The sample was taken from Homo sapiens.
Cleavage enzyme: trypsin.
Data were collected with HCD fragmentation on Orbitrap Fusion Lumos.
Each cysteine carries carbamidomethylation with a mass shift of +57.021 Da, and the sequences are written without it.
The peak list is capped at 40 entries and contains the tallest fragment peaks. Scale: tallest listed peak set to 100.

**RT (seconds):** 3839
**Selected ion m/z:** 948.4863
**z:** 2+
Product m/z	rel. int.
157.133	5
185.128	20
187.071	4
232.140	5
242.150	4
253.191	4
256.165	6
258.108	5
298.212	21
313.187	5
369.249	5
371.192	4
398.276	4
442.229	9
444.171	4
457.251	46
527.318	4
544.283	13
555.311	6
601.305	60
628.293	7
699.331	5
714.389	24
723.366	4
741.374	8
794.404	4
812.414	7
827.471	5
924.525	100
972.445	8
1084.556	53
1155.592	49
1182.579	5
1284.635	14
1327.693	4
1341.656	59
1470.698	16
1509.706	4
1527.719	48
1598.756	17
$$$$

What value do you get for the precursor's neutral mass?
The neutral mass is 1894.958 Da, from (m/z − 1.00728) × 2.

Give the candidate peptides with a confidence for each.
#1 LALAGEGEACPLLGSPGAGR [99%]

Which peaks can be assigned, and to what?
a(2) (157.133) | b(2) (185.128) | int. GE (187.071) | y(2) (232.140) | int. LAG (242.150) | int. ALA (256.165) | int. AGE (258.108) | b(3) (298.212) | int. ALAG (313.187) | b(4) (369.249) | int. LAGE (371.192) | y(5) (457.251) | a(6) (527.318) | y(6) (544.283) | b(6) (555.311) | y(7) (601.305) | y(8) (714.389) | b(8)-18 (723.366) | b(8) (741.374) | b(9)-18 (794.404) | b(9) (812.414) | y(9) (827.471) | y(10) (924.525) | b(10) (972.445) | y(11) (1084.556) | y(12) (1155.592) | b(12) (1182.579) | y(13) (1284.635) | y(14) (1341.656) | y(15) (1470.698) | y(16)-18 (1509.706) | y(16) (1527.719) | y(17) (1598.756)

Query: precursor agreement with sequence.
Calculated m/z 948.4858 implies an error of +0.5 ppm.

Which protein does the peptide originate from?
Interleukin-17 receptor A (IL17RA, Q96F46), residues 694 to 713.

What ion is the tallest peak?
At m/z 924.525: y(10), corresponding to the last 10 residues (PLLGSPGAGR), charge 1+.

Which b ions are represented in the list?
b2, b3, b4, b6, b8, b9, b10 and b12.